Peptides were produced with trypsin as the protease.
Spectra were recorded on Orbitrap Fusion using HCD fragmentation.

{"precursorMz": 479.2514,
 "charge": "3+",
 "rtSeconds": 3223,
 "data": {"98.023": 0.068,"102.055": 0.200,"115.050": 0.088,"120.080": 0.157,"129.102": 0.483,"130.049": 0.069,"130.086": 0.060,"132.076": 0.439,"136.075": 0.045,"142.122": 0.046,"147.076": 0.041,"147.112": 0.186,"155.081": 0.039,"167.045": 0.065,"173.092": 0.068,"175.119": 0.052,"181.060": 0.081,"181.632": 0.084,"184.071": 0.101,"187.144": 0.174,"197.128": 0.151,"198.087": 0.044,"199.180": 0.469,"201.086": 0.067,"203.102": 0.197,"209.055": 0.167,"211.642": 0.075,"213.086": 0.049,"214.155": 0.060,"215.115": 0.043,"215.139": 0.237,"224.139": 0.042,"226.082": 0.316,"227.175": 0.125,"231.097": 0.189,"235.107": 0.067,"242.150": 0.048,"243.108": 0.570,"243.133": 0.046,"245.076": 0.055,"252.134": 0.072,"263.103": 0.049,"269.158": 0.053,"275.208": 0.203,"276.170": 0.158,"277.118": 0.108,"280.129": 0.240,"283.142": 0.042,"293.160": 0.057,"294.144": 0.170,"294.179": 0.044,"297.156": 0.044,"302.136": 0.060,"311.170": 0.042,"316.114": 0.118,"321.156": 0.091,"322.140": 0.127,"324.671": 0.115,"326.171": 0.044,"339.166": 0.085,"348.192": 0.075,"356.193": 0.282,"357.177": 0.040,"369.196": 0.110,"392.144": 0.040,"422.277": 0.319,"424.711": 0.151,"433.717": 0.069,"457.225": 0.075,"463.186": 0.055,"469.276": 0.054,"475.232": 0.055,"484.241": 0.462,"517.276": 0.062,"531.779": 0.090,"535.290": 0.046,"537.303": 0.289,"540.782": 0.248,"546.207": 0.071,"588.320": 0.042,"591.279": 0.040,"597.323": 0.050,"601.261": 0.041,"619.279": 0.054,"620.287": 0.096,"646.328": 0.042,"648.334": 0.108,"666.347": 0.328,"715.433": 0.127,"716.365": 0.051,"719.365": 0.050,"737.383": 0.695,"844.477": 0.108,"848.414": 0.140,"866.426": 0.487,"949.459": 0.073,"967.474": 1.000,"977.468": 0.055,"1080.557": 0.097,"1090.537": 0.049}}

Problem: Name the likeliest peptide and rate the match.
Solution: NQIITEAEDFKK (secure, 99%)

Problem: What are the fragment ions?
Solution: {"102.055": "E immonium", "120.080": "F immonium", "129.102": "y1-H2O", "130.086": "y1-NH3", "147.112": "y1", "173.092": "EA-CO internal", "187.144": "IT-CO internal", "197.128": "IT-H2O internal", "199.180": "II-CO internal", "201.086": "EA internal", "203.102": "TE-CO internal", "211.642": "y3^2", "213.086": "TE-H2O internal", "214.155": "QI-CO internal", "215.115": "a2", "215.139": "IT internal", "226.082": "b2-NH3", "227.175": "II internal", "231.097": "TE internal", "235.107": "DF-CO internal", "242.150": "QI internal", "243.108": "b2", "245.076": "ED internal", "263.103": "DF internal", "269.158": "y4^2", "275.208": "y2", "276.170": "FK internal", "302.136": "TEA internal", "316.114": "AED internal", "324.671": "y5-H2O^2", "339.166": "b3-NH3", "356.193": "b3", "369.196": "y6^2", "392.144": "EDF internal", "422.277": "y3", "424.711": "y7-H2O^2", "433.717": "y7^2", "463.186": "AEDF internal", "469.276": "b4", "475.232": "y8-H2O^2", "484.241": "y8^2", "531.779": "y9-H2O^2", "537.303": "y4", "540.782": "y9^2", "588.320": "y10-H2O^2", "597.323": "y10^2", "648.334": "y5-H2O", "666.347": "y5", "737.383": "y6", "848.414": "y7-H2O", "866.426": "y7", "949.459": "y8-H2O", "967.474": "y8", "1080.557": "y9"}

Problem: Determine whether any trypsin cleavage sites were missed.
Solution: 1 skipped, after K11.

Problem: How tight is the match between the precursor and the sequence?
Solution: The m/z calculates to 479.2524, so the error is -2.1 ppm.

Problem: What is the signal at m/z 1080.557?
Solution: That's y9 at m/z 1080.557, in other words the last 9 residues (ITEAEDFKK), charge 1+.